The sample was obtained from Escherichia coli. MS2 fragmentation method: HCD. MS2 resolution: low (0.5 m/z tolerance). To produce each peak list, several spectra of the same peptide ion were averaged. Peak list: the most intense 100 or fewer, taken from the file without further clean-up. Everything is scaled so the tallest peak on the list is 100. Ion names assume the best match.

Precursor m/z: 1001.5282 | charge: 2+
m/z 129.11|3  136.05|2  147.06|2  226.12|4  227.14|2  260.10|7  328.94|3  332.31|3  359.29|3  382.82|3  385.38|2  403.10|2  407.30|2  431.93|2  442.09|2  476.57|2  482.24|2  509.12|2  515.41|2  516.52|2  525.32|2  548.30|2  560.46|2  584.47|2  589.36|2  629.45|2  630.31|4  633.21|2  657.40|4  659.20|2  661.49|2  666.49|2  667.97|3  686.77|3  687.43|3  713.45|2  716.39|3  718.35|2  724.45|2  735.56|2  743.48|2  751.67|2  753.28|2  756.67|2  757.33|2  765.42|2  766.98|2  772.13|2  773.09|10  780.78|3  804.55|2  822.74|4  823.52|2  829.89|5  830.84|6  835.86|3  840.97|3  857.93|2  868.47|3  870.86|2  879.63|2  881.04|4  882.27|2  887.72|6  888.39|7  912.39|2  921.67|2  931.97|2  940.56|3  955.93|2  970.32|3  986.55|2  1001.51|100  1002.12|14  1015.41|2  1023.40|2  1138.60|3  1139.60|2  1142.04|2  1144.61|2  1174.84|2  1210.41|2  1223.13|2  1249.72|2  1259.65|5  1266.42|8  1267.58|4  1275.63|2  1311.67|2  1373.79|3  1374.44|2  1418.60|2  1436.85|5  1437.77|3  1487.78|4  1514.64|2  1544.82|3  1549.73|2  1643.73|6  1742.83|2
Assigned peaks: 129.11 y1-H2O+ | 147.06 y1+ | 260.10 y2+ | 359.29 y3+ | 515.41 y5+ | 629.45 b5+ | 630.31 y6+ | 743.48 y7+ | 765.42 y14++ | 773.09 b14++ | 887.72 y16++ | 912.39 a8+ | 940.56 b8+ | 1144.61 b10+ | 1259.65 b11+ | 1373.79 y13+ | 1487.78 b13+ | 1544.82 b14+ | 1643.73 b15+ | 1742.83 b16+
Best hit: VEEDRPTLGFDIDGVVIK
Probability correct: 99%
Not ruled out: none close
Chemical formula: C89H144N22O30 | Theoretical neutral mass: 2001.0419 Da | Explained intensity: 19% | Bonds covered: 12 of 17 | Source protein: DNA ligase (ligA, P15042) | Position in protein: 273-290